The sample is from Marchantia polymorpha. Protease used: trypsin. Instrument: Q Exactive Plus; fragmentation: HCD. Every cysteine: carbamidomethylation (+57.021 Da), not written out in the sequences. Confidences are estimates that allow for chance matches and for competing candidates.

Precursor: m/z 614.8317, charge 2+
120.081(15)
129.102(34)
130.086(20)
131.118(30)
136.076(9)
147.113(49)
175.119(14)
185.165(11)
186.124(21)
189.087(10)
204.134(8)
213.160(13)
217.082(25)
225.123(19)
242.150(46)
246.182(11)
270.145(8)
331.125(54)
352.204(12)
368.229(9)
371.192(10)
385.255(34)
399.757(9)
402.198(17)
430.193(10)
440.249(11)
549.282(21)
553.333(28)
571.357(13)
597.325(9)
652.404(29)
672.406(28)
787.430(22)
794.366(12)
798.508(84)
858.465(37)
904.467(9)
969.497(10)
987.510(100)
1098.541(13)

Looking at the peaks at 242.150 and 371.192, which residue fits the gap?
Taking the difference yields 129.042, in agreement with glutamate (E), residue mass 129.043.

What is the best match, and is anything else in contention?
{"IQEADTSVPLR": 0.99}

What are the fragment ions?
175.119 y1, 189.087 int(TS), 217.082 int(DT), 225.123 b2-NH3, 242.150 b2, 368.229 y3-NH3, 371.192 b3, 385.255 y3, 549.282 y10-H2O++, 571.357 y5, 672.406 y6, 787.430 y7, 858.465 y8, 969.497 y9-H2O, 987.510 y9, 1098.541 y10-NH3

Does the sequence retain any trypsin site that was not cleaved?
Zero missed sites.

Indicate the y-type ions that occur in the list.
y1, y3, y5, y6, y7, y8 and y9.

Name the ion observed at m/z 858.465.
You are looking at y8 at m/z 858.465, which corresponds to the last 8 residues (ADTSVPLR), charge 1+.

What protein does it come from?
Prolyl endopeptidase (AXG93_1175s1110, A0A176VP96), residues 184 to 194 (not unique: other genes encoding it, 1).